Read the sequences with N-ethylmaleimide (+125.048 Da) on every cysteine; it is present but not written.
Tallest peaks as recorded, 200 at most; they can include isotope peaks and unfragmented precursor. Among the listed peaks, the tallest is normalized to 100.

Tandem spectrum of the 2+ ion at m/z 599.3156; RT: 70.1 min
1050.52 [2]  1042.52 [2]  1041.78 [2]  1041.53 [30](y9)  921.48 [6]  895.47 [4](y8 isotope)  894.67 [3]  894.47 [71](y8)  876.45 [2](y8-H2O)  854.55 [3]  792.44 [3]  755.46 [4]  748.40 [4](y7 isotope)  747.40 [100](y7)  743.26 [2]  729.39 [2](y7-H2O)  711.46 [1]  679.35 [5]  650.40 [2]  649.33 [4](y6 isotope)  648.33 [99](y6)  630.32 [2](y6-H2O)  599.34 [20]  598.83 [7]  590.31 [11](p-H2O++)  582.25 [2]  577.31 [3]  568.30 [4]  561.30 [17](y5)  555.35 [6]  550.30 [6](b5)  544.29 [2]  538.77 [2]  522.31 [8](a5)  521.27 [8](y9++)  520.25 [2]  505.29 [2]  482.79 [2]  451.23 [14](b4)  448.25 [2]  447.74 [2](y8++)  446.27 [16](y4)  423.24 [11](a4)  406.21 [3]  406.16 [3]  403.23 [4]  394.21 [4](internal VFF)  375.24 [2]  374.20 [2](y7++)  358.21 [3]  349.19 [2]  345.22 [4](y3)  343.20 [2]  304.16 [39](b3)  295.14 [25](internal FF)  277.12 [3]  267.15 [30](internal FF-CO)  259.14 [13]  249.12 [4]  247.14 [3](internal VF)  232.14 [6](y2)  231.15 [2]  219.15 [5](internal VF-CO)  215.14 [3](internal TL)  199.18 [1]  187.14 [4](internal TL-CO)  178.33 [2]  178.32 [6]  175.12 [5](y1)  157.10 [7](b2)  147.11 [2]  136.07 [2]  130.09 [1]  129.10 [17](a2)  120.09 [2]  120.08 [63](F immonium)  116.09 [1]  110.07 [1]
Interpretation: GVFFVSDTLGR [confident]
PTMs: none | Formula: C55H84N14O16 | Monoisotopic mass: 1196.6190 Da | Error: -1.9 ppm | Bonds covered: 9 of 10 | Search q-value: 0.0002

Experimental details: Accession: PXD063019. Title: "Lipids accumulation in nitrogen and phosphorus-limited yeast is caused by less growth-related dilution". Species listed for the study: Yarrowia lipolytica and Rhodotorula toruloides. The sample: strain: IFO0880; material: cells; method: label-free data-dependent acquisition, Orbitrap Fusion Lumos. Enzymatic digestion was performed using trypsin. The fragmentation method was HCD.